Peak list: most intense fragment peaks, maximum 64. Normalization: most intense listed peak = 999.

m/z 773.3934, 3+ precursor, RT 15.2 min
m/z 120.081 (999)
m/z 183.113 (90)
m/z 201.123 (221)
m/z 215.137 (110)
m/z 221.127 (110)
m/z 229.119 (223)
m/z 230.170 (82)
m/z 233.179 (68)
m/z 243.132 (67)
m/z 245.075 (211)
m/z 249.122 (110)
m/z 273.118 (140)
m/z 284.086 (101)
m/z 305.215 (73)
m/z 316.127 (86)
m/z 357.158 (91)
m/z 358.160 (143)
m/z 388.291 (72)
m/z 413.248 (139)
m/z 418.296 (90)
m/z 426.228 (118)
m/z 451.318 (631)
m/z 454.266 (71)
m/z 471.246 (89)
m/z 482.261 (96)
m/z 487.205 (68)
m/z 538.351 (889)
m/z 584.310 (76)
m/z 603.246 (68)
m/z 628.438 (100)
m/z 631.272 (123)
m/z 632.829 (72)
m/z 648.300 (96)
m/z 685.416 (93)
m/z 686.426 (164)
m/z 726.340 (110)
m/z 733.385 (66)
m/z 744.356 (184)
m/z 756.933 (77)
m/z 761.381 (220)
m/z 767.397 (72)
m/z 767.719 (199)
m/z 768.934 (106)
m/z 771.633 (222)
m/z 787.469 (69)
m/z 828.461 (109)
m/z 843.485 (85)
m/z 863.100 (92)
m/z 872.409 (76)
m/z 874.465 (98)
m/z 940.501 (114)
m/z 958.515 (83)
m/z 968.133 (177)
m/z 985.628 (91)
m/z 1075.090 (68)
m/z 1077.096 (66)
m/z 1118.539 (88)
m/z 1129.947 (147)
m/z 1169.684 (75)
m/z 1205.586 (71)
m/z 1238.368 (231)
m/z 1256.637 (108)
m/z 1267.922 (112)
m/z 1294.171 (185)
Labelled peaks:
mz,ion
451.32,y1
538.35,y2
685.42,y3
843.49,y5
958.52,y6
229.12,b2
648.30,b6
761.38,b7
874.47,b8
1118.54,b10
413.25,y5-H2O 2+
940.50,y6-H2O
471.25,y6-NH3 2+
631.27,b6-NH3
744.36,b7-NH3
201.12,a2
733.39,a7
767.40,precursor-H2O 3+
767.72,precursor-NH3 3+
215.14,int(IE-CO)
221.13,int(FT-CO)
243.13,int(IE)
245.08,int(ED)
249.12,int(FT)
273.12,int(TGN)
358.16,int(IED)
487.21,int(EDIE)
120.08,imm(F)
305.22,tag ion
Possible sequences:
#1 LDFTGNLIEDIEDGTFSK(tmtpro) (prob. 99%)
Molecular formula: C97[13C]7H161N21[15N]2O36
Monoisotopic mass: 2317.1650 Da
Mass error: -2.9 ppm
Backbone bonds with an ion: 10 of 17
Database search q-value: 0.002
Protein: Mimecan (OGN, P20774)
Position in protein: 148-165
Species: Homo sapiens
Neutral mass: 2317.158 Da
Order not fixed by the main ion series: L1-D2, F3-N6, E9-D10, I11-E12, G14-T15

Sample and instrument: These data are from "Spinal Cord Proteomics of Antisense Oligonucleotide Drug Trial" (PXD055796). Source species: Homo sapiens. The sample: run type: fraction series; material: spinal cord tissue; extract: high-pH reversed-phase peptide fraction; fraction: 55. The peptides result from digestion with trypsin. These are HCD spectra acquired on Orbitrap Astral.